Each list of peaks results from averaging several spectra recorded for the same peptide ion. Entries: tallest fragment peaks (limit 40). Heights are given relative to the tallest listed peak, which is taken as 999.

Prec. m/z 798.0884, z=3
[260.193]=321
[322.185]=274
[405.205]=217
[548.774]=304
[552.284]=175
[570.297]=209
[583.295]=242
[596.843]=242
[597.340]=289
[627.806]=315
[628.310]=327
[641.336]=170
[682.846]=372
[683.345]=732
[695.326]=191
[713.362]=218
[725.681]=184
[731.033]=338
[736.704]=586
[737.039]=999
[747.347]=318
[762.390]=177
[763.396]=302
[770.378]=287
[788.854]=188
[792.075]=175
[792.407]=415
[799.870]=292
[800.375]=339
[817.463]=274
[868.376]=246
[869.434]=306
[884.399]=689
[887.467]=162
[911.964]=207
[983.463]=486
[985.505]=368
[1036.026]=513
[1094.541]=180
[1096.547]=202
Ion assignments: 260.193 is y(2)+ | 322.185 is b(3)+ | 405.205 is b(4)-H2O+ | 548.774 is y(9)++ | 552.284 is b(5)-H2O+ | 570.297 is b(5)+ | 583.295 is b(11)-H2O++ | 641.336 is b(6)+ | 736.704 is y(19)+++ | 737.039 is y(19)+++ M+1 | 747.347 is y(6)+ | 762.390 is y(13)++ | 770.378 is b(7)+ | 792.075 is prec-H2O+++ | 792.407 is prec-NH3+++ | 869.434 is b(8)+ | 884.399 is y(7)+ | 887.467 is b(16)++ | 911.964 is y(16)++ | 983.463 is y(8)+ | 985.505 is y(17)++ | 1036.026 is y(18)++ | 1096.547 is y(9)+
Putative IDs:
1) AIHTFAEVVNTILVHQDDELK - firm
Modified residues: none | Explained intensity: 61% | Order taken from the database: A1-I2, V9-I12, D17-E19, L20-K21

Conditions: The biological material was derived from Zea mays. The technique used to fragment the peptides was CID.